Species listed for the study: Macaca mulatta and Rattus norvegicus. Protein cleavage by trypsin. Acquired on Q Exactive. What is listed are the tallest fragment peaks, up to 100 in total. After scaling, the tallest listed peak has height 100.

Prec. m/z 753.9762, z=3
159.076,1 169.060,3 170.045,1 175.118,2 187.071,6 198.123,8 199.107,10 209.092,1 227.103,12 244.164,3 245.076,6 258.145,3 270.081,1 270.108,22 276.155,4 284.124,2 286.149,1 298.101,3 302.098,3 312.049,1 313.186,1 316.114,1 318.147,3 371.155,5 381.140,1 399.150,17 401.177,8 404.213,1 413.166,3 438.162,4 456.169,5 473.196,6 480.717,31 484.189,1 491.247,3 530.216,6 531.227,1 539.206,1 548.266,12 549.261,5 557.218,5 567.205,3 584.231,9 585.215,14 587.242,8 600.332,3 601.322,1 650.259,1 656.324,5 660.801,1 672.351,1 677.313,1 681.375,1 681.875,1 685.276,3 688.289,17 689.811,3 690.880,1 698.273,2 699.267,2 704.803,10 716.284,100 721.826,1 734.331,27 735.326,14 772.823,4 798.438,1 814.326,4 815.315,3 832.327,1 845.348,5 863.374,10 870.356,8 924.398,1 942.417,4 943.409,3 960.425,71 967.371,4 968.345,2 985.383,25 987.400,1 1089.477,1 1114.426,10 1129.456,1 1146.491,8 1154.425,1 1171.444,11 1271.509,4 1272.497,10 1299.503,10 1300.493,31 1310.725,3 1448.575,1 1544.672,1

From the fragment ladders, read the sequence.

The neutral mass is 2258.907 Da for the 3+ precursor at m/z 753.9762.

For the y series, read from the C-terminus and start from water plus a proton (19.018):
y2 276.155: +257.137 = perhaps E + K, or R + T (order unknown)
y3 404.213: +128.058 = Q
y4 491.247: +87.034 = S
y5 548.266: +57.019 = G
y6 677.313: +129.047 = E
y7 734.331: +57.018 = G
y8 863.374: +129.043 = E
y9 960.425: +97.051 = P
y10 1089.477: +129.052 = a mass that would fit E
y11 1146.491: +57.014 = G
From the last y ion to the whole peptide (MH+): 1113.42 = a stretch of undetermined residues

b series, N-terminal end first, starting from the mass of a proton (1.007):
b2 286.149: +285.142 = perhaps E + R, or V + W (order unknown)
b3 401.177: +115.028 = D
b4 530.216: +129.039 = E
b5 587.242: +57.026 = G
b6 716.284: +129.042 = E
b8 870.356: +154.072 = perhaps G + P (order unknown)
b9 985.383: +115.027 = D
b10 1114.426: +129.043 = E
b11 1171.444: +57.018 = G
b12 1300.493: +129.049 = a mass that would fit E

Together the steps give [285.142 Da]DEGE[154.072 Da]DEG[129.049 Da]PEGEGSQ[257.137 Da], with each open stretch written as its mass.

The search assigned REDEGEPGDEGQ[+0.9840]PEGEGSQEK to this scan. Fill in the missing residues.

RE weighs 285.144, for the gap of 285.142.
PG weighs 154.074, for the gap of 154.072.
Q[+0.9840] weighs 129.043, for the gap of 129.049.
EK weighs 257.138, for the gap of 257.137.
Calculated mass 2258.905 Da; observed 2258.907 Da.

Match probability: 0.90
Not ruled out: REDEGEPGDEGQPEGEGSQEK via the M+1 peak (0.10)
Matched peaks, taking the likeliest candidate:
| m/z | ion |
|---|---|
| 159.076 | internal-EG-CO |
| 169.060 | internal-EG-H2O |
| 187.071 | internal-EG |
| 199.107 | internal-EP-CO |
| 209.092 | internal-EP-H2O |
| 227.103 | internal-EP |
| 245.076 | internal-ED |
| 258.145 | y2-H2O |
| 270.108 | internal-PGD |
| 276.155 | y2 |
| 284.124 | internal-GEP |
| 286.149 | b2 |
| 298.101 | internal-EGE-H2O |
| 302.098 | internal-DEG |
| 316.114 | internal-EGE |
| 399.150 | internal-EPGD |
| 401.177 | b3 |
| 404.213 | y3 |
| 413.166 | internal-EGEP |
| 456.169 | internal-PGDEG |
| 480.717 | y9++ |
| 484.189 | b9-H2O++ |
| 491.247 | y4 |
| 530.216 | b4 |
| 548.266 | y5 |
| 557.218 | internal-PEGEGS |
| 585.215 | internal-PGDEGQ[+0.9840] |
| 587.242 | b5 |
| 677.313 | y6 |
| 688.289 | a6 |
| 698.273 | b6-H2O |
| 699.267 | b13++ |
| 716.284 | b6 |
| 734.331 | y7 |
| 772.823 | y15++ |
| 863.374 | y8 |
| 870.356 | b8 |
| 942.417 | y9-H2O |
| 943.409 | y9-NH3 |
| 960.425 | y9 |
| 967.371 | b9-H2O |
| 968.345 | b9-NH3 |
| 985.383 | b9 |
| 1089.477 | y10 |
| 1114.426 | b10 |
| 1129.456 | y11-NH3 |
| 1146.491 | y11 |
| 1154.425 | b11-NH3 |
| 1171.444 | b11 |
| 1272.497 | a12 |
| 1300.493 | b12 |